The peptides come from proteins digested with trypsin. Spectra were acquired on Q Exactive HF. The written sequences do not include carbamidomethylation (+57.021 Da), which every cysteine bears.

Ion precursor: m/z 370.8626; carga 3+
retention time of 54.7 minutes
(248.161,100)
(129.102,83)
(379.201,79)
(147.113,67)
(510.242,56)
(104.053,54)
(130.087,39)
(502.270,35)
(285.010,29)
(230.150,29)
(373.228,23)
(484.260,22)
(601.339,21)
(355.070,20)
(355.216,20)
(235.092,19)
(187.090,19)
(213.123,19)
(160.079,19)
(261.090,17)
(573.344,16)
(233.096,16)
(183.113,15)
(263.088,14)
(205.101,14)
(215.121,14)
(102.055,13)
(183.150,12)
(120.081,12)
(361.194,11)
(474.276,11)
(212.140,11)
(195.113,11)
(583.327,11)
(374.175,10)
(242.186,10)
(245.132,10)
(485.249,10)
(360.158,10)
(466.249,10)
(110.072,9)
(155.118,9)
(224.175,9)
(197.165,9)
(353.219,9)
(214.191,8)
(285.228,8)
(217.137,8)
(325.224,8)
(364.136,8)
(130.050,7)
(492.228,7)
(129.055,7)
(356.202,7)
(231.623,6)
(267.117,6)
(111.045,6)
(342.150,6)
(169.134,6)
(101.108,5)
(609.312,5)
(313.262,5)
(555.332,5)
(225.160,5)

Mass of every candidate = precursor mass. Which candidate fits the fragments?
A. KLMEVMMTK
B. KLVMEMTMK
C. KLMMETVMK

It's A: KLMEVMMTK.

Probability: 99%
Ion assignments:
y1: 147.113
y2: 248.161
y3: 379.201
y4: 510.242
y5: 609.312
b2: 242.186
b3: 373.228
b4: 502.270
b5: 601.339
y1-H2O: 129.102
y1-NH3: 130.087
y2-H2O: 230.150
y3-H2O: 361.194
y4-H2O: 492.228
b2-H2O: 224.175
b2-NH3: 225.160
b3-H2O: 355.216
b3-NH3: 356.202
b4-H2O: 484.260
b5-H2O: 583.327
a1: 101.108
a2: 214.191
a4: 474.276
a5: 573.344
int MT-CO: 205.101
int LM-CO: 217.137
int MT: 233.096
int MM-CO: 235.092
int LM: 245.132
int ME: 261.090
int MM: 263.088
int MEV-H2O: 342.150
int MEV: 360.158
int MMT: 364.136
int LME: 374.175
immonium E: 102.055
immonium M: 104.053